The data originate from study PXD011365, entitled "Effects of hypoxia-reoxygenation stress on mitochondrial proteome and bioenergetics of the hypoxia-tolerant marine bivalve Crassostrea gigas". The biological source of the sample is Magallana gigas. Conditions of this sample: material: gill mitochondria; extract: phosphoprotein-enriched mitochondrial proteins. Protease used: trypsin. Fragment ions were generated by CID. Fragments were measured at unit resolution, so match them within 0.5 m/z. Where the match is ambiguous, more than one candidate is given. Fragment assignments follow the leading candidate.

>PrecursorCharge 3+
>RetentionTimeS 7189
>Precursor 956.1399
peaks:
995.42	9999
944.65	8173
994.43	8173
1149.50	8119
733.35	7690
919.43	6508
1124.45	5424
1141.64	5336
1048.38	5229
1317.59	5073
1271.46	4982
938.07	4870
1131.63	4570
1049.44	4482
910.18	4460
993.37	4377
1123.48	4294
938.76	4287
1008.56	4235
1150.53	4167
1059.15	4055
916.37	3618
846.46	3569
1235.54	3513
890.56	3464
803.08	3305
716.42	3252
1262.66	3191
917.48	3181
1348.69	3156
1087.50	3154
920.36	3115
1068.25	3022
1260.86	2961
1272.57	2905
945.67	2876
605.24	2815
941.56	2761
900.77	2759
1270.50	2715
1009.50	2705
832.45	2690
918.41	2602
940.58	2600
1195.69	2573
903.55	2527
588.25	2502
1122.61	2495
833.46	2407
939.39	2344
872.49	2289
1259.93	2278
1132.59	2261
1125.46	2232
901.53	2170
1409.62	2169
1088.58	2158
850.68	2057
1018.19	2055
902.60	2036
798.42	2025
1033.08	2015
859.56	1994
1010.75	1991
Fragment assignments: y5-NH3+ = 588.25, y5+ = 605.24, y6+ or b7+ = 733.35, b14++ = 803.08, y7+ = 832.45, b8+ = 846.46, b15-H2O++ = 850.68, b15++ = 859.56, y15++ = 890.56, b16++ = 910.18, y8+ = 919.43, y8+ isotope = 920.36, b9-H2O+ = 941.56, b18++ = 1018.19, y9+ = 1048.38, b10+ = 1087.50, b10+ isotope = 1088.58, b20-H2O++ = 1122.61, b20++ = 1131.63, y10+ = 1149.50, y10+ isotope = 1150.53, b21++ = 1195.69, y11+ = 1262.66, b23++ = 1317.59, y12+ = 1409.62
Best match: SKSSLDDLLQNQQFLTESVQQENSK
Match confidence: high
Modifications: none
Molecular formula: C120H196N34O47
Share of listed intensity explained: 39%
Bonds covered: 11 of 24
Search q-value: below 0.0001
Order taken from the database: S1-L8, L9-Q10, N11-Q13, V19-Q20, E22-N23, S24-K25